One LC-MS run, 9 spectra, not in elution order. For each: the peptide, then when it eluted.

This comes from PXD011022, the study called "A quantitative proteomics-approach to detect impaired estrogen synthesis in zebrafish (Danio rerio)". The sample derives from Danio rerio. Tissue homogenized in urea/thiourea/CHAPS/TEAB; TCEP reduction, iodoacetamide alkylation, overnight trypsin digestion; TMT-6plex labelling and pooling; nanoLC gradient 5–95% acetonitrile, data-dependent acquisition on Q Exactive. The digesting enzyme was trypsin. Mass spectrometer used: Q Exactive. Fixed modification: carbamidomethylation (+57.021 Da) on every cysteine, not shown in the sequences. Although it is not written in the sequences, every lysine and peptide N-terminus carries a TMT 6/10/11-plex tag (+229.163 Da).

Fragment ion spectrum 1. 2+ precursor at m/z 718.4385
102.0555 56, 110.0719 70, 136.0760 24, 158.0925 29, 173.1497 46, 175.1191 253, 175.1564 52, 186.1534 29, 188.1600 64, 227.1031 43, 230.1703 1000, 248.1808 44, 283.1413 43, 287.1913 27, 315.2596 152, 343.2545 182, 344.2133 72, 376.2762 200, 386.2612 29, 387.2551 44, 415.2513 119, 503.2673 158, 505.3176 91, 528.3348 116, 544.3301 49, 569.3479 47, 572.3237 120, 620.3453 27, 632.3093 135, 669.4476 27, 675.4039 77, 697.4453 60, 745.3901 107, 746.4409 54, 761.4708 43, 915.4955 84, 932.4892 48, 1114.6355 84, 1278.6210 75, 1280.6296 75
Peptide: NALFASINK
ID confidence: 90%
Annotated peaks: 376.28 = y1; 761.47 = y5; 344.21 = b1; 415.25 = b2; 528.33 = b3; 675.40 = b4; 746.44 = b5; 387.26 = a2; 230.17 = tag ion
Recorded at 46.4 min

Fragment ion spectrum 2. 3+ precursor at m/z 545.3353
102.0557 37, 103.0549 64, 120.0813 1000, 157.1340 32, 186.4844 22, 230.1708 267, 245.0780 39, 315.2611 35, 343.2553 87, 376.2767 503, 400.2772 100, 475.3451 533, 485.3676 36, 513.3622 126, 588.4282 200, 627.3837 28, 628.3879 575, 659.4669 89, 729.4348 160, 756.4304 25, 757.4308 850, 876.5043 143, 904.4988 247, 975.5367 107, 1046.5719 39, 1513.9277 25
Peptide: IGIDEFAALVK
ID confidence: 99%
Annotated peaks: 376.28 = y1; 475.35 = y2; 588.43 = y3; 659.47 = y4; 343.26 = b1; 400.28 = b2; 513.36 = b3; 628.39 = b4; 757.43 = b5; 904.50 = b6; 975.54 = b7; 1046.57 = b8; 315.26 = a1; 485.37 = a3; 729.43 = a5; 876.50 = a6; 245.08 = internal DE; 102.06 = immonium E; 120.08 = immonium F; 230.17 = tag ion
Recorded at 104.3 min

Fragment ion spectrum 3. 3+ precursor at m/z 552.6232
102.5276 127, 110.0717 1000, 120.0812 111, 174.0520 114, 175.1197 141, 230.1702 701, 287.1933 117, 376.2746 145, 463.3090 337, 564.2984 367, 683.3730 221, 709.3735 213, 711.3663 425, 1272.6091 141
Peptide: NYGFVHMDSK
ID confidence: 99%
Annotated peaks: 376.27 = y1; 463.31 = y2; 709.37 = y4; 564.30 = b3; 711.37 = b4; 683.37 = a4; 110.07 = immonium H; 120.08 = immonium F; 230.17 = tag ion
Recorded at 29.0 min

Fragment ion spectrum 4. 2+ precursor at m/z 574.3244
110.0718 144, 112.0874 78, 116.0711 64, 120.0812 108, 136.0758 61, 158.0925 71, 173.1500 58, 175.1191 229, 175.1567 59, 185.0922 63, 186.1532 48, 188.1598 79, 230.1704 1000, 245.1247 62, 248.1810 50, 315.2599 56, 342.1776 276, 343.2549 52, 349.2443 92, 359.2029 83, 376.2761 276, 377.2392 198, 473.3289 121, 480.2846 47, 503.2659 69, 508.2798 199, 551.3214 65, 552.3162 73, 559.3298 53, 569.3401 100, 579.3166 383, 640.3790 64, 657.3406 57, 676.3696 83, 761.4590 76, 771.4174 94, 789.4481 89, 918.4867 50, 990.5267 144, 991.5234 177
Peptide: FMAPLPSR
ID confidence: 99%
Annotated peaks: 175.12 = y1; 359.20 = y3; 569.34 = y5; 640.38 = y6; 771.42 = y7; 377.24 = b1; 508.28 = b2; 579.32 = b3; 676.37 = b4; 789.45 = b5; 158.09 = y1-NH3; 245.12 = y2-NH3; 342.18 = y3-NH3; 552.32 = y5-NH3; 349.24 = a1; 480.28 = a2; 551.32 = a3; 761.46 = a5; 185.09 = internal PS; 112.09 = immonium R-NH3; 120.08 = immonium F; 230.17 = tag ion
Recorded at 35.5 min

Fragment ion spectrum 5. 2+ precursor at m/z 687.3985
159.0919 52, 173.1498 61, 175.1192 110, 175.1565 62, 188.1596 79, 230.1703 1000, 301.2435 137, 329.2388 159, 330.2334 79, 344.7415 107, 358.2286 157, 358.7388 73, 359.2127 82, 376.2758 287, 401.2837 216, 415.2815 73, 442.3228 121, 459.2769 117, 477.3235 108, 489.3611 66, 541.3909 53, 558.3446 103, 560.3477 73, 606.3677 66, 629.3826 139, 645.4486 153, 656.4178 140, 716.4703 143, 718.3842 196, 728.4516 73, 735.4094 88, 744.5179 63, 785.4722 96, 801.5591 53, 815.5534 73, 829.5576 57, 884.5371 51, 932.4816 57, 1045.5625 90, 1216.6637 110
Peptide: VLVDQASGLSR
ID confidence: 99%
Annotated peaks: 175.12 = y1; 718.38 = y7; 932.48 = y9; 1045.56 = y10; 329.24 = b1; 442.32 = b2; 541.39 = b3; 656.42 = b4; 301.24 = a1; 230.17 = tag ion
Recorded at 26.2 min

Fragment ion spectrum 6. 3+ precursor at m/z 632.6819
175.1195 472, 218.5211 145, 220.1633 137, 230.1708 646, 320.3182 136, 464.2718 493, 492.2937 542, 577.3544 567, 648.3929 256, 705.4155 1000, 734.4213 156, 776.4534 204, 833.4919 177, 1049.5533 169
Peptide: AYLAGAATDVIEFGLR
ID confidence: 99%
Annotated peaks: 175.12 = y1; 492.29 = y4; 734.42 = y6; 833.49 = y7; 464.27 = b2; 577.35 = b3; 648.39 = b4; 705.42 = b5; 776.45 = b6; 230.17 = tag ion
Recorded at 114.2 min

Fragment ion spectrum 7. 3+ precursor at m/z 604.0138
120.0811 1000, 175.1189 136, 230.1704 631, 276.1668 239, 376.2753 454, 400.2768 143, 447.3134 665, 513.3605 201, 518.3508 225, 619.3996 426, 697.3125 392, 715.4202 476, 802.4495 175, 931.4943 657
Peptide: LGISDSEFLTAAK
ID confidence: 99%
Annotated peaks: 376.28 = y1; 447.31 = y2; 518.35 = y3; 619.40 = y4; 400.28 = b2; 513.36 = b3; 715.42 = b5; 802.45 = b6; 931.49 = b7; 120.08 = immonium F; 230.17 = tag ion
Recorded at 68.0 min

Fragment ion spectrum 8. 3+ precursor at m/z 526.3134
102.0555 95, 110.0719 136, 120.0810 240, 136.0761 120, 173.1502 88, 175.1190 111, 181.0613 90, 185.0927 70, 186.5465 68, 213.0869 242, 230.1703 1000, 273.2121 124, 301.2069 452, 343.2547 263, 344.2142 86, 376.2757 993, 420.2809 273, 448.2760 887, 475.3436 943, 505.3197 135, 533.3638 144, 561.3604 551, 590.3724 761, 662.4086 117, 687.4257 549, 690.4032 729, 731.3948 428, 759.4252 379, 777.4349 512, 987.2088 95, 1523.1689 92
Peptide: AFLESLPDVK
ID confidence: 99%
Annotated peaks: 376.28 = y1; 475.34 = y2; 590.37 = y3; 687.43 = y4; 344.21 = y4++; 301.21 = b1; 448.28 = b2; 561.36 = b3; 690.40 = b4; 777.43 = b5; 759.43 = b5-H2O; 273.21 = a1; 420.28 = a2; 533.36 = a3; 662.41 = a4; 185.09 = internal PD-CO; 213.09 = internal PD; 102.06 = immonium E; 120.08 = immonium F; 230.17 = tag ion
Recorded at 74.7 min

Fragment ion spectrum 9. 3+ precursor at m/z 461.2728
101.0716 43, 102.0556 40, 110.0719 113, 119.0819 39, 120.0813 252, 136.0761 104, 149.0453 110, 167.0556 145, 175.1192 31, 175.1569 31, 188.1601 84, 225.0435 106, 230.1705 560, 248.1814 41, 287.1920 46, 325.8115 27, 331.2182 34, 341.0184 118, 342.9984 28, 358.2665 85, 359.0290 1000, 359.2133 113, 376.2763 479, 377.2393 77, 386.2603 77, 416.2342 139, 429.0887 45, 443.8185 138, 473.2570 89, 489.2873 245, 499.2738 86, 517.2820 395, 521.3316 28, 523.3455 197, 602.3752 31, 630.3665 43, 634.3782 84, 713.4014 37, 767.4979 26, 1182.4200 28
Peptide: EGTITQFK
ID confidence: 99%
Annotated peaks: 376.28 = y1; 523.35 = y2; 359.21 = b1; 416.23 = b2; 517.28 = b3; 630.37 = b4; 358.27 = y1-H2O; 634.38 = y3-NH3; 499.27 = b3-H2O; 713.40 = b5-H2O; 331.22 = a1; 489.29 = a3; 602.38 = a4; 101.07 = immonium Q; 102.06 = immonium E; 120.08 = immonium F; 230.17 = tag ion
Recorded at 26.2 min